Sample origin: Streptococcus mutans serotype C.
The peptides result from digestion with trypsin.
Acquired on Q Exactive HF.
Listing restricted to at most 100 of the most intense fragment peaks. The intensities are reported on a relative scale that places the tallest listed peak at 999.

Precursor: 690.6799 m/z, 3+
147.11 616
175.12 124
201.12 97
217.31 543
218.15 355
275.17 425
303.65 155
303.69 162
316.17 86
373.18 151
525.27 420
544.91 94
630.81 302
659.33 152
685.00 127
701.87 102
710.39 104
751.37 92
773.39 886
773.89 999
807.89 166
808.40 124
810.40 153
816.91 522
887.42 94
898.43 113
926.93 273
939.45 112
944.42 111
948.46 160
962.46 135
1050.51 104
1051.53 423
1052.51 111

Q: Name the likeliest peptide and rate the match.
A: RTDRVVEQFEGLDSYGAK
Conf.: 99%

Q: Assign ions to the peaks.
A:
- 147.11: y1+
- 201.12: y2-NH3+
- 218.15: y2+
- 275.17: y3+
- 373.18: b3+
- 525.27: y5+
- 630.81: b10++
- 659.33: b11++
- 685.00: p-NH3+++
- 710.39: b6-NH3+
- 773.39: b13++
- 773.89: b13++ isotope
- 807.89: b14-H2O++
- 810.40: y8+
- 816.91: b14++
- 898.43: b15++
- 926.93: b16++
- 939.45: y9+
- 948.46: y17-H2O++
- 962.46: b17++

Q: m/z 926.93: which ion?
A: m/z: 926.93 | Ion: b16++ | Description: the first 16 residues (RTDRVVEQFEGLDSYG), charge 2+

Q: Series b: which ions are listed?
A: b3, b10, b11, b13, b14, b15, b16 and b17.

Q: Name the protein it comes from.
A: Endopeptidase (IGS65_006990, A0AAX1K123), residues 513 to 530; it is shared, with other genes numbering 1.

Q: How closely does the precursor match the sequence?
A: The expected m/z is 690.6799, making the error 0.0 ppm.